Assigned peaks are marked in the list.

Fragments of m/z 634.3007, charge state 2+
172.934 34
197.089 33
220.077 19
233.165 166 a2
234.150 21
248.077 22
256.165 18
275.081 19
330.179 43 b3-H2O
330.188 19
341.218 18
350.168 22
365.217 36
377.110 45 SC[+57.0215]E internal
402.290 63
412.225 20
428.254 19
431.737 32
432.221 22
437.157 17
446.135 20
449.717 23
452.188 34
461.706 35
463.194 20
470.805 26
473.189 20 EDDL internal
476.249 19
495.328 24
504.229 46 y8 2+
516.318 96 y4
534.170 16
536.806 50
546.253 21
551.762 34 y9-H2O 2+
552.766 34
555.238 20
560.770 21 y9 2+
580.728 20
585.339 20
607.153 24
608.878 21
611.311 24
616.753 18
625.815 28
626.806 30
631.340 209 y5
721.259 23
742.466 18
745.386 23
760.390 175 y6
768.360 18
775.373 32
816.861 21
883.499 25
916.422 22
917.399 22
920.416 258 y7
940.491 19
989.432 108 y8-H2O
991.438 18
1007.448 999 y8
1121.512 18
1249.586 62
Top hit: FLSC[+57.0215]EDDLLR
Est. probability: 0.99
Other possibilities: -
Modifications: carbamidomethylation on C4; Error: -3.6 ppm; Protein: Protein translocase subunit SecA (secA, B8H392); Species: Caulobacter vibrioides; Precursor neutral mass: 1266.587 Da; Specificity: one end was not made by the enzyme

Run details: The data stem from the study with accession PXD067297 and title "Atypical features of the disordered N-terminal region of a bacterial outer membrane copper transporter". The sample under study is from Caulobacter vibrioides NA1000. Protein digestion was performed with trypsin. Tandem mass spectra were obtained on timsTOF Pro.